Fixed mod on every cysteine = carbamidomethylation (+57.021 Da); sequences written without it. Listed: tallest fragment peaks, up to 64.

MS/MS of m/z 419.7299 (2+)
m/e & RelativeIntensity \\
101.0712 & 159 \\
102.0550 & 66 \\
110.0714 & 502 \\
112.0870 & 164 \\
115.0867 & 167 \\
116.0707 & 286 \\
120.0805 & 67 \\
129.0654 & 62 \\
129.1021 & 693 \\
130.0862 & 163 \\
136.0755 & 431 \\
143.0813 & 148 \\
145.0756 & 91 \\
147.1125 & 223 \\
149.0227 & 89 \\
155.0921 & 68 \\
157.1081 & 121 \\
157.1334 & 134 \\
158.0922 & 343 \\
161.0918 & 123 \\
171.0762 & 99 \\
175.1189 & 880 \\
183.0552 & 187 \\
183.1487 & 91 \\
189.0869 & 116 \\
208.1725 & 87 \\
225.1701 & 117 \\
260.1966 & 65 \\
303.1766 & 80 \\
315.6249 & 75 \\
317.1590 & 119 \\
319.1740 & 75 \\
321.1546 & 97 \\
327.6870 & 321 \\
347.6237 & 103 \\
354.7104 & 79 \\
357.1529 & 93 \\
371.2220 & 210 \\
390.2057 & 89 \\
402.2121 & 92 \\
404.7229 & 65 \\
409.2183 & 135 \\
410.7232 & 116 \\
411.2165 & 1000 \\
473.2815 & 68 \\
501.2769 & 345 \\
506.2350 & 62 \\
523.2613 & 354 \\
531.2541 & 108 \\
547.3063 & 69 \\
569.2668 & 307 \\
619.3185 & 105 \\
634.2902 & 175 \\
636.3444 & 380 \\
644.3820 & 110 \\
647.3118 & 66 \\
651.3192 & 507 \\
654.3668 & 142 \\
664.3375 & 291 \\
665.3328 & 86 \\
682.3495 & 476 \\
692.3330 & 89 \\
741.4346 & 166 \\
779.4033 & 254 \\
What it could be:
1. RLGSSYR 45%
2. RIGSSYR 45%
Fragment matches (top candidate):
imm R-NH3 112.0870
imm Y 136.0755
y_1-H2O 157.1081
y_1-NH3 158.0922
y_1 175.1189
y_2-NH3 321.1546
p-H2O²⁺ 410.7232
p-NH3²⁺ 411.2165
a_5 473.2815
b_5 501.2769
y_5 569.2668
a_6 636.3444
b_6-NH3 647.3118
b_6 664.3375
y_6 682.3495

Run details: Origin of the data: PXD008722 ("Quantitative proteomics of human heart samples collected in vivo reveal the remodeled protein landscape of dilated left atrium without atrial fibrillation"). Sample: Homo sapiens. Deep label-free proteomics of cardiac biopsies taken during mitral valve surgery from patients with mitral valve regurgitation and dilated left atrium but no atrial fibrillation, comparing right atrium, left atrium and left ventricle. These runs cover only right atrial biopsies from three individuals, each pre-fractionated into 12 high-pH fractions. The digesting enzyme was trypsin. Fragmentation: HCD; instrument: Q Exactive.